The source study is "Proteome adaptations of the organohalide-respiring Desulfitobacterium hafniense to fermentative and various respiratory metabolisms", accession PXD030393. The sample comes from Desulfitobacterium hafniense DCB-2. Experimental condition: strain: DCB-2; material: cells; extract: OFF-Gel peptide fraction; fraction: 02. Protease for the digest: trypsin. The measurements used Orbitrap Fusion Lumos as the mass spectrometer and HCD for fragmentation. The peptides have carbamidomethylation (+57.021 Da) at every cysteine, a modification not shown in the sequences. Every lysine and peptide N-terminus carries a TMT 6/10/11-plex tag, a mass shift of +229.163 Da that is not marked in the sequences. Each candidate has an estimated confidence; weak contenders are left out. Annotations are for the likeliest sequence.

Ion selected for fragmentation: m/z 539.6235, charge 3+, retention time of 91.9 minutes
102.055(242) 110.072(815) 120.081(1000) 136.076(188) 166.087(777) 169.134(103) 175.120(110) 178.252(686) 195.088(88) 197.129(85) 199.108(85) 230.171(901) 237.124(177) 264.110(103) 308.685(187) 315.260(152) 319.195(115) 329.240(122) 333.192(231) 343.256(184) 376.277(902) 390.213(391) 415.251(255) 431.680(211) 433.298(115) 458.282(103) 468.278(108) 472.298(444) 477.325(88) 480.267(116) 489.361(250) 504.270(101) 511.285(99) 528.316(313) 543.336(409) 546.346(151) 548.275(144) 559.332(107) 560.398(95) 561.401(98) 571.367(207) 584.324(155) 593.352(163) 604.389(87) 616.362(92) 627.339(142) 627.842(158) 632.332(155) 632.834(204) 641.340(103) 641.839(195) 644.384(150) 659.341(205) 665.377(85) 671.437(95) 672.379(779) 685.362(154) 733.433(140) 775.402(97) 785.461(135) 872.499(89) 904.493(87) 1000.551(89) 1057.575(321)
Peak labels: 102.055 = imm E | 110.072 = imm H | 120.081 = imm F | 166.087 = y1 | 230.171 = intact tag | 237.124 = y2 | 315.260 = a1 | 343.256 = b1 | 472.298 = b2 | 543.336 = b3 | 632.332 = b10-H2O^2 | 632.834 = b10-H2O^2 13C | 641.340 = b10^2 | 644.384 = a4 | 672.379 = b4 | 785.461 = b5 | 872.499 = b6 | 1000.551 = b7 | 1057.575 = b8
Leading candidate: IEAELSQGHSVAF
Confidence: confident
Could also be: none
Calculated monoisotopic mass: 1615.8409 Da
Intensity explained: 48%
Backbone bonds with an ion: 11 of 12
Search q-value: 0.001
Taxon: Desulfitobacterium hafniense
Observed mass: 1615.849 Da
Order taken from the database: H9-S10